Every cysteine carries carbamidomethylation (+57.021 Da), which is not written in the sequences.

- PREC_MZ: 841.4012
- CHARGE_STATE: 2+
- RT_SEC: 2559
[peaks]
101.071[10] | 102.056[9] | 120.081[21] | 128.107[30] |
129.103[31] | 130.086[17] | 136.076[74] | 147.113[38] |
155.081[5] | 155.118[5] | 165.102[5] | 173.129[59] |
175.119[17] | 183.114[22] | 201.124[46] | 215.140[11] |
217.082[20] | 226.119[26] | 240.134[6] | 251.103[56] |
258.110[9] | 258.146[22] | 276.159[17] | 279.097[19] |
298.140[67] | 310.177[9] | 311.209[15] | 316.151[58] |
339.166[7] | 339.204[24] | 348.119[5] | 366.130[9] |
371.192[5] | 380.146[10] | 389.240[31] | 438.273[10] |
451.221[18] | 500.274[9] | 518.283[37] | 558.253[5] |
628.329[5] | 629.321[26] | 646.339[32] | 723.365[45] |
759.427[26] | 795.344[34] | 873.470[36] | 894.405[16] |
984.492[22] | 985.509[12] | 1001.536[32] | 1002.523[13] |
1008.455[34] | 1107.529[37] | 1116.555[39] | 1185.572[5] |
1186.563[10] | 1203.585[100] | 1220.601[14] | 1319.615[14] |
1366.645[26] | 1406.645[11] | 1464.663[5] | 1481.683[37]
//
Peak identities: 147.113 (y1 +K), 276.159 (y2 +E), 389.240 (y3 +L), 518.283 (y4 +E), 646.339 (y5 +Q), 759.427 (y6 +L), 873.470 (y7 +N), 1001.536 (y8 +Q), 1116.555 (y9 +D), 1203.585 (y10 +S), 1366.645 (y11 +Y), 1481.683 (y12 +D), 201.124 (b2 +VT), 316.151 (b3 +D), 1406.645 (b12), 129.103 (y1-H2O), 130.086 (y1-NH3), 258.146 (y2-H2O), 500.274 (y4-H2O), 628.329 (y5-H2O), 629.321 (y5-NH3), 1185.572 (y10-H2O), 1186.563 (y10-NH3), 1464.663 (y12-NH3), 183.114 (b2-H2O), 298.140 (b3-H2O), 173.129 (a2), 217.082 (int TD), 251.103 (int YS), 258.110 (int QE), 279.097 (int DY), 348.119 (int DYS-H2O), 366.130 (int DYS), 371.192 (int LQE), 380.146 (int TDY), 101.071 (Imm-Q), 102.056 (Imm-E), 136.076 (Imm-Y)
Putative peptide: VTDYSDQNLQELEK
Conf.: 0.99
Elemental formula: C71H112N18O29 | Theoretical neutral mass: 1680.7843 Da | Error: +2.1 ppm | Intensity explained: 70% | Bond coverage: 12 of 13 | Protein: Nicotinamide N-methyltransferase (NNMT, P40261)

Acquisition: Source organism: Homo sapiens. Conditions of this sample: material: liver tissue; method: LC-MS/MS, Q Exactive HF. Fragmentation technique: HCD.